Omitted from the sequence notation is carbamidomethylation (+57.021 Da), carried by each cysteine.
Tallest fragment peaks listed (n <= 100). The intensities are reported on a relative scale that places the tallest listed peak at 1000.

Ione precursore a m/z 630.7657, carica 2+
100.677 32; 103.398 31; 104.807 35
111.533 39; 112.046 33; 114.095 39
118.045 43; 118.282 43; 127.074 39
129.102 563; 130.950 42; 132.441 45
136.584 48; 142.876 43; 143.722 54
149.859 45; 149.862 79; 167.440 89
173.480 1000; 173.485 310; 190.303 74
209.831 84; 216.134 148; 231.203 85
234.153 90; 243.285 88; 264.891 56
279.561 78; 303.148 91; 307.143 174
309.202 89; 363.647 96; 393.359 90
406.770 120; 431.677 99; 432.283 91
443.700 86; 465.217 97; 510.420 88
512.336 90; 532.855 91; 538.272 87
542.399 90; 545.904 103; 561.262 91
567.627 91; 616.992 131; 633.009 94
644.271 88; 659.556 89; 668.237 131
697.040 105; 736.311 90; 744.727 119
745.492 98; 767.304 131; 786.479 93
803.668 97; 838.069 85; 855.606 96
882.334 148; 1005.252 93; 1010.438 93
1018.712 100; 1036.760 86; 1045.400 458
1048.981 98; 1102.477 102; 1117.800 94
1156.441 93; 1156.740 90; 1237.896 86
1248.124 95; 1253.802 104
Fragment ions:
y1-18: 129.102
b2: 216.134
y2: 307.143
y5: 668.237
y6: 767.304
y7: 882.334
y8: 1045.400
Candidates, best first:
* SKYDVDDMCK 0.90
Modified residues: only the fixed ones | Chemical formula: C51H81N13O20S2 | Calculated mass: 1259.5162 Da | Bond coverage: 5 of 9 | Measured neutral mass: 1259.517 Da

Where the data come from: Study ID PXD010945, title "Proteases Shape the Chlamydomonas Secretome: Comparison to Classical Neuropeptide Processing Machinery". The specimen is from Chlamydomonas reinhardtii. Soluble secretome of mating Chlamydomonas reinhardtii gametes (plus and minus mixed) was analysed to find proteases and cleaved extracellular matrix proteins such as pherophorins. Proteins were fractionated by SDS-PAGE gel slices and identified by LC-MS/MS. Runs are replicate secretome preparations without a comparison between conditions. Experimental condition: material: soluble secretome of mating gametes; extract: SDS-PAGE gel slice, tryptic digest. Digestion of the proteins employed trypsin. Instrument used: Orbitrap Fusion. Fragmentation used: HCD.